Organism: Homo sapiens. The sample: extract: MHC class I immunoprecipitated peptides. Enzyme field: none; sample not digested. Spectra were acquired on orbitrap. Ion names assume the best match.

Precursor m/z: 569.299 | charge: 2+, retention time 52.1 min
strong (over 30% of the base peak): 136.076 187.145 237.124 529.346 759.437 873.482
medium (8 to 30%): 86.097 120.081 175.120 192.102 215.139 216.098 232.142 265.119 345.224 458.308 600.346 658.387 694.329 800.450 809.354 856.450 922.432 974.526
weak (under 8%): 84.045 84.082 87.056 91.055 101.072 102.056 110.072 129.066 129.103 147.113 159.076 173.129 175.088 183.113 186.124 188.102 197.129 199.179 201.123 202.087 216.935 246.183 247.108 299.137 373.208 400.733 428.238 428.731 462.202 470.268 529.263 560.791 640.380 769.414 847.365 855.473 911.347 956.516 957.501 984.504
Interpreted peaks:
y1	175.120
y2	232.142
y3	345.224
y4	458.308
y5	529.346
y6	658.387
y7	759.437
y8	873.482
y9	974.526
b2	265.119
y6-H2O	640.380
y8-H2O	855.473
y8-NH3	856.450
y8-H2O++	428.238
y8-NH3++	428.731
y9-H2O	956.516
y9-NH3	957.501
b2-H2O	247.108
b4-H2O	462.202
a2	237.124
p-NH3++	560.791
TN-CO internal	188.102
TN internal	216.098
imm E-H2O	84.045
imm L/I	86.097
imm N	87.056
imm E	102.056
imm Y	136.076
Peptide matches:
1) YTNTEALLGR - secure, 99%
PTMs: none
Formula: C49H80N14O17
Backbone bonds with an ion: 9 of 9
Species: Homo sapiens
Order taken from the database: none